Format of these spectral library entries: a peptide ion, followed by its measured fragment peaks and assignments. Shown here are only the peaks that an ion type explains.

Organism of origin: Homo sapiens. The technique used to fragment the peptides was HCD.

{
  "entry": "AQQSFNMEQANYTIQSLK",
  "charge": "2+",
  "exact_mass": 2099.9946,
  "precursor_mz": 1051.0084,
  "ms2": [[120.081, 15, "imm. F"], [130.087, 6, "y1-NH3"], [147.113, 28, "y1"], [183.077, 34, "b2-NH3"], [198.088, 15, "int QS-H2O"], [200.103, 99, "b2"], [216.098, 31, "int QS"], [240.100, 8, "int EQ-H2O"], [246.092, 8, "int NM"], [257.125, 27, "int QQ"], [258.108, 8, "int EQ"], [262.121, 8, "int FN"], [311.135, 14, "b3-NH3"], [328.163, 51, "b3"], [347.229, 51, "y3"], [349.151, 9, "int SFN"], [397.183, 15, "b4-H2O"], [415.196, 32, "b4"], [457.275, 35, "y4-H2O"], [458.263, 39, "y4-NH3"], [475.287, 80, "y4"], [477.211, 12, "int QSFN"], [544.249, 14, "b5-H2O"], [588.372, 60, "y5"], [659.278, 35, "b6-NH3"], [689.420, 68, "y6"], [790.314, 15, "b7-NH3"], [807.333, 12, "b7"], [852.481, 48, "y7"], [919.367, 14, "b8-NH3"], [936.382, 8, "b8"], [942.958, 27, "y16-NH3^2"], [966.523, 81, "y8"], [1037.571, 83, "y9"], [1148.608, 15, "y10-NH3"], [1165.631, 51, "y10"], [1294.672, 100, "y11"], [1425.720, 49, "y12"], [1539.745, 49, "y13"], [1686.823, 30, "y14"], [1773.857, 14, "y15"], [1774.859, 29, "y15+i"]]
}
Conf.: 0.99